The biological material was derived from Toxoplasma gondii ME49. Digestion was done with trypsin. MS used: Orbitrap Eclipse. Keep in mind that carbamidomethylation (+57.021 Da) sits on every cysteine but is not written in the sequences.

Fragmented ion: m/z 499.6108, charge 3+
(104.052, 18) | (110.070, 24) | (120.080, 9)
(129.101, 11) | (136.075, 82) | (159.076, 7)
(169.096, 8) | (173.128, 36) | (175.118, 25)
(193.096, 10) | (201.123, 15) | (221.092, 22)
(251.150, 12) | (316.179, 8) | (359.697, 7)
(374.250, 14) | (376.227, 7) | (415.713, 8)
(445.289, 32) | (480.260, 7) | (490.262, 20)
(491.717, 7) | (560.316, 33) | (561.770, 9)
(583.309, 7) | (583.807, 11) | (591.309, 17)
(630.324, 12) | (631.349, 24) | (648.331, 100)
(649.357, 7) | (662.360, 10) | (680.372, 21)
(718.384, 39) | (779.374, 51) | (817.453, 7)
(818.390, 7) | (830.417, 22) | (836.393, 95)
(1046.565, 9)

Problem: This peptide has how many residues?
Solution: The peptide is 14 residues long.

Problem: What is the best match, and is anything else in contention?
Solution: SLLHTQVSADAAKR
ID confidence: firm, 99%
Could also be: none close

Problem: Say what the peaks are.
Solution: imm H (110.070), a2+ (173.128), y1+ (175.118), b2+ (201.123), y6++ (316.179), y7++ (359.697), y3+ (374.250), y4+ (445.289), y5+ (560.316), y11-H2O++ (583.309), y11-NH3++ (583.807), y6+ (631.349), b6-H2O+ (662.360), b6+ (680.372), y7+ (718.384), y8+ (817.453), y10+ (1046.565)

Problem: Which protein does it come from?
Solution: Uncharacterized protein (TGME49_250820, A0A125YIE5), residues 1056 to 1069.